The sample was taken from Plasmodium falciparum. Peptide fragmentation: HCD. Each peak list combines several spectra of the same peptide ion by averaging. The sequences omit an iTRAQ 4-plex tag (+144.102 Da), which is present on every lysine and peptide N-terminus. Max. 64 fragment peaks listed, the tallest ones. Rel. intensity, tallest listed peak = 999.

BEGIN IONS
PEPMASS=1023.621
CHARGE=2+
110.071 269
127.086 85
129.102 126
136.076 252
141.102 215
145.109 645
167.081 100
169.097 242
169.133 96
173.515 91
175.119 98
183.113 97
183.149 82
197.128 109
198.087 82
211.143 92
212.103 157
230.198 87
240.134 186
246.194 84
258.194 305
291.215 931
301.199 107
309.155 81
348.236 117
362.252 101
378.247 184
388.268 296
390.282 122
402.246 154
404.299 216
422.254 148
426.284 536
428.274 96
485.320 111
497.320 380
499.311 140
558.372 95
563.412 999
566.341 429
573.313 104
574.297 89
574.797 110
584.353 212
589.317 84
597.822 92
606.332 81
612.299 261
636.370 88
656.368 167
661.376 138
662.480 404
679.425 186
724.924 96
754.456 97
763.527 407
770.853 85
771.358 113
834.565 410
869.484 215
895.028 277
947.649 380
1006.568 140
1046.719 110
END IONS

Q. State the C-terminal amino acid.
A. K, that is, lysine.

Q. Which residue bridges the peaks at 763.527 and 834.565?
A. Observed difference: 71.038. Matching residue: alanine (A). Residue mass: 71.037.

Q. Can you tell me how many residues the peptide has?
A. Residues: 16.

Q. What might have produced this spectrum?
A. LPAASLGDMVLATVKK (very high)

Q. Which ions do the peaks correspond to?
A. 141.102 is internal PA-CO, 145.109 is cleaved tag, 169.097 is internal PA, 230.198 is a1, 240.134 is internal PAA, 258.194 is b1, 291.215 is y1, 426.284 is b3, 497.320 is b4, 563.412 is y2, 566.341 is b5-H2O, 584.353 is b5, 662.480 is y3, 679.425 is b6-H2O, 754.456 is b7, 763.527 is y4, 834.565 is y5, 869.484 is b8, 895.028 is y15^2, 947.649 is y6, 1046.719 is y7

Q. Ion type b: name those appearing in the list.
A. b1, b3, b4, b5, b7 and b8.